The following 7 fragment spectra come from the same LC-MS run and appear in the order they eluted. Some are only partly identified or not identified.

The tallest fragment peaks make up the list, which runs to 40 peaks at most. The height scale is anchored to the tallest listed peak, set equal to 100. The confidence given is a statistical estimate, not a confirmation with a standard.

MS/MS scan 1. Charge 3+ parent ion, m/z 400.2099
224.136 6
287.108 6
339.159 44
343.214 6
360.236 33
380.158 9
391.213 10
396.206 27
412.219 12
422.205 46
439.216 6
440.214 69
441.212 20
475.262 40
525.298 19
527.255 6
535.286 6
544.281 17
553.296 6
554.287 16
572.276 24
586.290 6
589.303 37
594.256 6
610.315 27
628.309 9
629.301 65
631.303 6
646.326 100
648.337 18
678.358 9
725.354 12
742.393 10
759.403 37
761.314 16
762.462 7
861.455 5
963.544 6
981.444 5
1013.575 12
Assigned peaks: 360.24 -> y3, 475.26 -> y4, 589.30 -> y5, 646.33 -> y6, 759.40 -> y7, 440.21 -> b4, 553.30 -> b5, 610.32 -> b6, 572.28 -> y5-NH3, 628.31 -> y6-H2O, 629.30 -> y6-NH3, 742.39 -> y7-NH3, 224.14 -> b2-H2O, 422.21 -> b4-H2O, 535.29 -> b5-H2O, 412.22 -> a4, 525.30 -> a5
Call: QLD(-h2o)TLGNDKGR (confidence 50%); alternatively QLDT(-h2o)LGNDKGR (confidence 35%); alternatively anything else (confidence 15%)
The peaks do not settle the modification site.
Organism: Homo sapiens

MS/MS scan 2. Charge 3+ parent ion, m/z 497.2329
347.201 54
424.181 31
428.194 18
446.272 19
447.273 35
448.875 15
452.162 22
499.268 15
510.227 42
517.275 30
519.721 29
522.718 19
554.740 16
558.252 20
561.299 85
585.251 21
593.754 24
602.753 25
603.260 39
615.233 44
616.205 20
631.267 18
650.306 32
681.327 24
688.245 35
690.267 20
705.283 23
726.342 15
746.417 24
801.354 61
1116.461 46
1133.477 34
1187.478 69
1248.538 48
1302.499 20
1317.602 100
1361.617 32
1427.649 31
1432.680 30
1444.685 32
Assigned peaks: 347.20 -> y3, 446.27 -> y4, 561.30 -> y5, 746.42 -> y7, 1248.54 -> y11, 1361.62 -> y12, 681.33 -> y12 2+, 1432.68 -> y13, 615.23 -> b6, 522.72 -> b10 2+
Call: GALADYEGKDVATR plus an aluminium ion in place of three protons (+23.958 Da), site not determined (confidence 90%)
Organism: Homo sapiens

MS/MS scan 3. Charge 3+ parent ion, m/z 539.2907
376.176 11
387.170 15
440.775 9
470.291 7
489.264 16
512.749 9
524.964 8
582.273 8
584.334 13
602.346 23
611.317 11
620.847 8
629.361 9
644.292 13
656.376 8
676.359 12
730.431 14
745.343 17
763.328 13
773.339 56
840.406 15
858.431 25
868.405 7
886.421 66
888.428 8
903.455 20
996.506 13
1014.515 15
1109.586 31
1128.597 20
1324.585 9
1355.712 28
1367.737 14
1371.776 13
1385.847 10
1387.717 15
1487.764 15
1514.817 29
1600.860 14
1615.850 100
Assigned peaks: 376.18 -> y3, 489.26 -> y4, 602.35 -> y5, 1514.82 -> y12, 773.34 -> b6, 387.17 -> b6 2+, 886.42 -> b7, 1014.52 -> b8, 620.85 -> b10 2+, 868.41 -> b7-H2O, 996.51 -> b8-H2O, 1109.59 -> b9-H2O, 745.34 -> a6, 858.43 -> a7, 1615.85 -> p
Call: TEEREQIKLLNN(deam)K (confidence 55%); alternatively TEEREQIKLLN(deam)NK (confidence 45%)
The peaks do not settle the modification site.
Organism: Homo sapiens

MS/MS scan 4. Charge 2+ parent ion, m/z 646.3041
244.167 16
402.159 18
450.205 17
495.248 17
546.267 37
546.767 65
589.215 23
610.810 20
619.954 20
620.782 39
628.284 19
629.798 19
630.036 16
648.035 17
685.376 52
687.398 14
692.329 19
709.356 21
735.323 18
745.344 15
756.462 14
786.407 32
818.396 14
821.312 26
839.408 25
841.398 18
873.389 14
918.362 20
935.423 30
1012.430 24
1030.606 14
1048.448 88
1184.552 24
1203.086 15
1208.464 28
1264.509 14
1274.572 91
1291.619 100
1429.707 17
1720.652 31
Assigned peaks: 244.17 -> y2, 685.38 -> y6, 546.27 -> y10 2+, 821.31 -> b8, 1048.45 -> b10, 589.22 -> b6-H2O
Call: AEGPEVDVNLPK with an aluminium ion in place of three protons (+23.958 Da); the site is not settled (confidence 40%); alternatively anything else (confidence 60%)

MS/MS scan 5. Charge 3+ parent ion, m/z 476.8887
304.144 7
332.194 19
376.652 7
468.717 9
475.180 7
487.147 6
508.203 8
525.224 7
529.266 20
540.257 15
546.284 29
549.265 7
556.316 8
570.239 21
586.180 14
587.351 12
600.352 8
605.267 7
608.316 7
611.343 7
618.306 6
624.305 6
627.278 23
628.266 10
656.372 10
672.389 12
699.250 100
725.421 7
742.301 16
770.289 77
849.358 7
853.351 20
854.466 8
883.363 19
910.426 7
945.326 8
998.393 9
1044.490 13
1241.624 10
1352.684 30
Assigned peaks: 332.19 -> y3, 546.28 -> y5, 699.25 -> b6, 770.29 -> b7, 883.36 -> b8, 998.39 -> b9, 529.27 -> y5-NH3
Call: LAPDYDALDVANK and an aluminium ion in place of three protons (+23.958 Da), position not fixed by the fragments (confidence 40%); alternatively anything else (confidence 60%)

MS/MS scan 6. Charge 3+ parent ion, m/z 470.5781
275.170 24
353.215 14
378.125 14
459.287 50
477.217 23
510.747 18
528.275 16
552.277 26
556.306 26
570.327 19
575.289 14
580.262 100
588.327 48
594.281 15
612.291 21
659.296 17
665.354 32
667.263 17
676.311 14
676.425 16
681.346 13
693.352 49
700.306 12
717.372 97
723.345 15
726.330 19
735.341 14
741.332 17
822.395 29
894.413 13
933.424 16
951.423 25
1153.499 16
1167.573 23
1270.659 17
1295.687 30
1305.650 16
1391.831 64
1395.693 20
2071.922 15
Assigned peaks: 275.17 -> y2, 459.29 -> y4, 588.33 -> y5, 741.33 -> y6, 1167.57 -> y10, 1295.69 -> y11, 556.31 -> b5, 822.40 -> b7, 951.42 -> b8, 570.33 -> y5-H2O, 575.29 -> y10-H2O 2+, 933.42 -> b8-H2O
Call: NKLAELEEALQK with an aluminium ion in place of three protons (+23.958 Da) (unlocalised) (confidence 90%)
Organism: Homo sapiens

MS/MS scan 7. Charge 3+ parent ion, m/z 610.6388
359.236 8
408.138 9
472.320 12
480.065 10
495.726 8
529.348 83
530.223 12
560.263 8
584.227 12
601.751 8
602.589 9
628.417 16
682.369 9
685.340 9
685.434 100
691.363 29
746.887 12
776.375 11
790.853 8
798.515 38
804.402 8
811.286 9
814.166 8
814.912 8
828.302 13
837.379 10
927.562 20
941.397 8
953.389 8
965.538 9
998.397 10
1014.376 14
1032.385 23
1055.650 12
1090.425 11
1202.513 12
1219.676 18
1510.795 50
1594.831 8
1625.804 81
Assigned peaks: 359.24 -> y3, 472.32 -> y4, 529.35 -> y5, 628.42 -> y6, 685.43 -> y7, 798.52 -> y8, 927.56 -> y9, 1055.65 -> y10, 691.36 -> y12 2+, 1510.80 -> y13, 1625.80 -> y14, 1032.39 -> b8, 1202.51 -> b10, 601.75 -> b10 2+, 682.37 -> y12-H2O 2+, 746.89 -> y13-H2O 2+, 804.40 -> y14-H2O 2+, 1014.38 -> b8-H2O, 408.14 -> internal-DEY
Call: GFDEYM(diox)KELGVGIALR (confidence 85%); alternatively anything else (confidence 15%)
Organism: Homo sapiens
Order not shown by the fragments: G1-F2, Y5-M6, A14-R16

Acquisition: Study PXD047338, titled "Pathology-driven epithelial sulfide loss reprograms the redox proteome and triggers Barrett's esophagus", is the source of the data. The sample under study is from Homo sapiens. Experimental condition: material: esophageal biopsy. Protein cleavage by trypsin. The instrument was timsTOF Pro 2.